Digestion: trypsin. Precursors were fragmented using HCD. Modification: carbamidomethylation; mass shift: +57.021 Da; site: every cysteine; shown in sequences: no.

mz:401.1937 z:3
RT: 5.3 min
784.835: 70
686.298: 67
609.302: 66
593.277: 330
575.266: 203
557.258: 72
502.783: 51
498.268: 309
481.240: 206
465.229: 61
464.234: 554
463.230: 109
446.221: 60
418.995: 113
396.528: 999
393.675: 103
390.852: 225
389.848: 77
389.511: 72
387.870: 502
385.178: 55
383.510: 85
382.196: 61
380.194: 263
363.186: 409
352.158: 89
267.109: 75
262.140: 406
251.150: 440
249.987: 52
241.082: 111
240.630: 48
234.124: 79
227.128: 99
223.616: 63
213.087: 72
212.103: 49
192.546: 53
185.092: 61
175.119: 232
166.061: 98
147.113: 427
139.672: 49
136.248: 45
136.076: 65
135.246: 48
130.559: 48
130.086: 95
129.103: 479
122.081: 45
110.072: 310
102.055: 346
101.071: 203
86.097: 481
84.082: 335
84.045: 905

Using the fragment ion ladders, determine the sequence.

Precursor (3+) at m/z 401.1937: neutral mass 1200.559 Da.

y series | from C-terminus | start H2O + H+ (19.018):
y1 147.113: +128.095 = K
y2 262.140: +115.027 = D
y3 363.186: +101.046 = T
y4 464.234: +101.048 = T
y5 593.277: +129.043 = E
Interval from the last y ion to the full peptide (MH+): 608.29 = an unassigned stretch

The b-ion series, read from the N-terminus, with a start of 1.007 (one proton):
b2 251.150: +250.143 = perhaps H + L/I (order unknown)
b3 380.194: +129.044 = E
b4 481.240: +101.046 = T
b5 609.302: +128.062 = Q

The steps fix [gap 250.143]ETQETTDK, where a mass stands for residues that they leave open.

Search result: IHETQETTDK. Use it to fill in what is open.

IH accounts for the 250.143 gap (calc. 250.143).
Calculated mass 1200.562 Da; observed 1200.559 Da.

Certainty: firm
Fragment matches: 147.113 [y1], 262.140 [y2], 363.186 [y3], 464.234 [y4], 593.277 [y5], 251.150 [b2], 380.194 [b3], 481.240 [b4], 609.302 [b5], 129.103 [y1-H2O], 130.086 [y1-NH3], 446.221 [y4-H2O], 223.616 [y4-H2O^2], 575.266 [y5-H2O], 463.230 [b4-H2O], 267.109 [HE internal], 84.045 [immonium E-H2O], 84.082 [immonium K-NH3], 86.097 [immonium L/I], 101.071 [immonium Q], 102.055 [immonium E], 110.072 [immonium H]